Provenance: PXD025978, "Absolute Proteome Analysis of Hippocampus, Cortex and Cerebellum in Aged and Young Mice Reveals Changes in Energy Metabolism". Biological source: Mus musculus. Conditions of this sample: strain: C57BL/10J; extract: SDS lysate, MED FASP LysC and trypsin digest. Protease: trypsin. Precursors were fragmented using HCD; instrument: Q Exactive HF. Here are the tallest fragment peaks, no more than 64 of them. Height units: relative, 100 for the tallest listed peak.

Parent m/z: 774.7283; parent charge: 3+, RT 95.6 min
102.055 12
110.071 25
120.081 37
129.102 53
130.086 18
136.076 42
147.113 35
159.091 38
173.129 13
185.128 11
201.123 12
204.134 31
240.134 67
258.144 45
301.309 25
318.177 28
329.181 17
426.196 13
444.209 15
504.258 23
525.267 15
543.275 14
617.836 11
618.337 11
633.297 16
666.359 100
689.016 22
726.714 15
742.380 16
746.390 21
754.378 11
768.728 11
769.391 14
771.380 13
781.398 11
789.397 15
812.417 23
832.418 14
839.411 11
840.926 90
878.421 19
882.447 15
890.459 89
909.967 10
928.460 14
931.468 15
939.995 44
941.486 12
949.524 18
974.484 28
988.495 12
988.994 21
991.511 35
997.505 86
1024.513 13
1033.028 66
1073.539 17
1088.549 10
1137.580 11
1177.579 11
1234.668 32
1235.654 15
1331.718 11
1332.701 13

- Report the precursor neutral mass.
  With 1.00728 as the proton mass, (m/z − 1.00728) × 3 = 2321.163 Da.

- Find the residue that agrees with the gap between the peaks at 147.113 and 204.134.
  With a residue mass of 57.021, glycine (G) matches the gap of 57.021.

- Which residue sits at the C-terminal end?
  K, lysine.

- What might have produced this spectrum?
  GSLADVVGHLRAGDEVLEWNGK
Chance of being right: 90%
Runners-up: none

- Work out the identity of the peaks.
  {"147.11": "y1", "204.13": "y2", "318.18": "y3", "504.26": "y4", "633.30": "y5", "746.39": "y6", "974.48": "y8", "812.42": "y14²⁺", "840.93": "y15²⁺", "890.46": "y16²⁺", "940.00": "y17²⁺", "997.51": "y18²⁺", "1033.03": "y19²⁺", "689.02": "y19³⁺", "726.71": "y20³⁺", "258.14": "b3", "329.18": "b4", "444.21": "b5", "543.28": "b6", "909.97": "b18²⁺", "1088.55": "b21²⁺", "129.10": "y1-H2O", "130.09": "y1-NH3", "832.42": "y15-NH3²⁺", "988.50": "y18-H2O²⁺", "988.99": "y18-NH3²⁺", "1024.51": "y19-NH3²⁺", "240.13": "b3-H2O", "426.20": "b5-H2O", "525.27": "b6-H2O", "768.73": "p-H2O³⁺", "173.13": "internal SL-CO", "185.13": "internal LA", "201.12": "internal SL", "102.06": "immonium E", "110.07": "immonium H", "159.09": "immonium W"}